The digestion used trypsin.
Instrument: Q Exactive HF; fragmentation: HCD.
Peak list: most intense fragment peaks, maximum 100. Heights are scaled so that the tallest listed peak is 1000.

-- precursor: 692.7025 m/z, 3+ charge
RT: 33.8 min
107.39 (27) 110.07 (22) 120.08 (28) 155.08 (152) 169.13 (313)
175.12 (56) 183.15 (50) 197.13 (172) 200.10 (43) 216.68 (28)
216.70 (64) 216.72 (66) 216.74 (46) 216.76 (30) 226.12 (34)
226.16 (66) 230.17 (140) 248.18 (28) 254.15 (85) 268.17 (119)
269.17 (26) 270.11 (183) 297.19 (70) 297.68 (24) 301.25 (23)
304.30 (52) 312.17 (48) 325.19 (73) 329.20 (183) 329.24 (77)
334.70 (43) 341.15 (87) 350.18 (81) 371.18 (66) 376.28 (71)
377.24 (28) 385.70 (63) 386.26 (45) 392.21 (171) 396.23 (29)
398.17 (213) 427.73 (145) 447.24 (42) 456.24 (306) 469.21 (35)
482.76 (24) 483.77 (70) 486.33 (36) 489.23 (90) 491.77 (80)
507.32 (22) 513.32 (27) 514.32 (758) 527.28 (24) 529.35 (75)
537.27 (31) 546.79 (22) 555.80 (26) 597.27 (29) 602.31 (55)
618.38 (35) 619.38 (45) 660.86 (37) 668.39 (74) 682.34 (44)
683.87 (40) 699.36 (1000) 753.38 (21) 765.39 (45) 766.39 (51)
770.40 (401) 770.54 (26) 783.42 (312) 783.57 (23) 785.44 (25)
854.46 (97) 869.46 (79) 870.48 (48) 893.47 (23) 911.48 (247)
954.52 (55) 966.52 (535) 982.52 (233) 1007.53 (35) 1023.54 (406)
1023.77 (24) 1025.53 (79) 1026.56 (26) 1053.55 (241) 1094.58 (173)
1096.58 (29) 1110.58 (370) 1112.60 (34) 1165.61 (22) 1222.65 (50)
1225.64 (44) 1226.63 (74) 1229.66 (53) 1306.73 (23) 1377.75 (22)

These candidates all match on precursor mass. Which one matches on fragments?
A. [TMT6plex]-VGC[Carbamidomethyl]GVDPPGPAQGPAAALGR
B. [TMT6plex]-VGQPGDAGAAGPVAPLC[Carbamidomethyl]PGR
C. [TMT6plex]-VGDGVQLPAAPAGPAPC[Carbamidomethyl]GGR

B
Matched b and y ion counts: 4 for A, 26 for B and 4 for C.

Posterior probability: 0.99
Annotated peaks: y1 = 175.12 | y3 = 329.20 | y4 = 489.23 | y5 = 602.31 | y6 = 699.36 | y6²⁺ = 350.18 | y7 = 770.40 | y7²⁺ = 385.70 | y8 = 869.46 | y9 = 966.52 | y9²⁺ = 483.77 | y10 = 1023.54 | y11 = 1094.58 | y12 = 1165.61 | y13 = 1222.65 | b1 = 329.24 | b2 = 386.26 | b3 = 514.32 | b5 = 668.39 | b6 = 783.42 | b7 = 854.46 | b8 = 911.48 | b9 = 982.52 | b10 = 1053.55 | b11 = 1110.58 | b14 = 1377.75 | y3-NH3 = 312.17 | y6-NH3 = 682.34 | y7-NH3 = 753.38 | b6-NH3 = 766.39 | b8-H2O = 893.47 | a1 = 301.25 | a3 = 486.33 | a9 = 954.52 | PG internal = 155.08 | PV-CO internal = 169.13 | PV internal = 197.13 | AGA internal = 200.10 | QP internal = 226.12 | GPV internal = 254.15 | PVA internal = 268.17 | PGD internal = 270.11 | AGPV internal = 325.19 | PGDA internal = 341.15 | PLC[Carbamidomethyl] internal = 371.18 | QPGD internal = 398.17 | PGDAGA internal = 469.21 | whole tag = 230.17